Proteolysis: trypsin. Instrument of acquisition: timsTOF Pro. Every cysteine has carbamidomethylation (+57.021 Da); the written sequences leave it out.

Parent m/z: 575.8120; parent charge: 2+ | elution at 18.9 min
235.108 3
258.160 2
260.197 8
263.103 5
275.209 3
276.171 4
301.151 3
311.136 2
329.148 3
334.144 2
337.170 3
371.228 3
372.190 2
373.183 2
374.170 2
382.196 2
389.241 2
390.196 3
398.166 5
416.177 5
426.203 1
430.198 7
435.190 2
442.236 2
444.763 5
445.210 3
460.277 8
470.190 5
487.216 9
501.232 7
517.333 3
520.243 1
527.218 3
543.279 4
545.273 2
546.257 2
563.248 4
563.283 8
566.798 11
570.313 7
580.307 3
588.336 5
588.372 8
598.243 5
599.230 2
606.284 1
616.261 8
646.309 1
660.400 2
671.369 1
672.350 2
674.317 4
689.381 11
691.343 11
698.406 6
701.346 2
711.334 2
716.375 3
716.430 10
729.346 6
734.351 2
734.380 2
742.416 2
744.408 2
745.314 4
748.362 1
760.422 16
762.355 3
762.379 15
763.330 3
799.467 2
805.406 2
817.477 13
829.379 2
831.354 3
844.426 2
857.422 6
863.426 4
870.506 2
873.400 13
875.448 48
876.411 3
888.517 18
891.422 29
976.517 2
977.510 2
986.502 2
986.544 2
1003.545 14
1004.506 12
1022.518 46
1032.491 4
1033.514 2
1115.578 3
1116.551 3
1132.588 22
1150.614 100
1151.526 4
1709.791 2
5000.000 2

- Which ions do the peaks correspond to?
  - FD-CO internal, 235.108
- b2-H2O, 258.160
- y2, 260.197
- FD internal, 263.103
- b2, 276.171
- ATQ internal, 301.151
- QAE-H2O internal, 311.136
- QAE internal, 329.148
- b6-H2O++, 337.170
- y3-H2O, 371.228
- ATQA internal, 372.190
- b3-NH3, 374.170
- y3, 389.241
- DATQ internal, 416.177
- FDAT internal, 435.190
- b4-NH3, 445.210
- y4, 460.277
- b5-H2O, 545.273
- b5-NH3, 546.257
- b5, 563.283
- y5, 588.336
- y6-H2O, 671.369
- b6-NH3, 674.317
- y6, 689.381
- b6, 691.343
- a7, 734.380
- y7-H2O, 742.416
- y7, 760.422
- b7, 762.379
- a8, 863.426
- y8, 875.448
- b8, 891.422
- a9, 976.517
- b9-H2O, 986.502
- b9, 1004.506
- y9, 1022.518
- p, 1150.614

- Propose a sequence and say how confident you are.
  * KFDATQAEIK (very strong, 99%)

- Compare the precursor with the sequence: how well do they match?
  That is an error of +5.6 ppm, since the calculated m/z is 575.8088.

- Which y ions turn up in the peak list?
  y2, y3, y4, y5, y6, y7, y8 and y9.

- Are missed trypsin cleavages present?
  1 in total, after K1.

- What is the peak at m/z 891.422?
  The signal at m/z 891.422 corresponds to b8, namely the first 8 residues (KFDATQAE), charge 1+.